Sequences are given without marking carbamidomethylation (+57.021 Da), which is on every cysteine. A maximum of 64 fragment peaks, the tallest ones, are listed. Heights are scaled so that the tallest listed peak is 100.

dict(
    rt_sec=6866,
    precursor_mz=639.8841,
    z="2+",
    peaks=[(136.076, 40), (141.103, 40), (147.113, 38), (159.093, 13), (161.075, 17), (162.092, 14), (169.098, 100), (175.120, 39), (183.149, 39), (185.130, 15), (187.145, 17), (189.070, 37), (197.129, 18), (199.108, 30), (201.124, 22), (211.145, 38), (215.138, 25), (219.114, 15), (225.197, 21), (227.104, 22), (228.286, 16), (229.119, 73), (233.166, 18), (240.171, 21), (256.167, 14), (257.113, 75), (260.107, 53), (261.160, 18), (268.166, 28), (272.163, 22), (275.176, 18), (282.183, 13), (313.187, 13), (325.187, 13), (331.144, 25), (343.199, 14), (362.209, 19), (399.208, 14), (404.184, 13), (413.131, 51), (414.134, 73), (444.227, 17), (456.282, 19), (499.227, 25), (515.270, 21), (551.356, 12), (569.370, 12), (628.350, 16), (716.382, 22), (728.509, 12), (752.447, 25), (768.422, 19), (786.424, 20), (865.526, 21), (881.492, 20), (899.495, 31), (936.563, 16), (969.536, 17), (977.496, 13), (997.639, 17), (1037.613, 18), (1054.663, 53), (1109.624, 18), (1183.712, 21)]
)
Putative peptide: AAVTALGFLLFR
Confidence: 0.90
Modified residues: none | Monoisotopic mass: 1277.7496 Da | Matched intensity: 9% | Backbone bonds with an ion: 5 of 11 | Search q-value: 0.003 | Protein's organism: Bombyx mori | Observed mass: 1277.754 Da | Stretches of unproven order: A1-V3, G7-F11
Fragment assignments: y1 (175.120); y6 (752.447); y7 (865.526); y9 (1037.613); y8 (936.563); b4 (343.199); b4-18 (325.187)

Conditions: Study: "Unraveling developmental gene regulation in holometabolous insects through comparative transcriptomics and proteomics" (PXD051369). The sample derives from Bombyx mori. Experimental condition: material: whole animal; time: pupa, day 3 post-pupation; stage: pupa. The protein sample was treated with trypsin for digestion. Peptides were fragmented with HCD and the spectra were recorded on Orbitrap Exploris 480.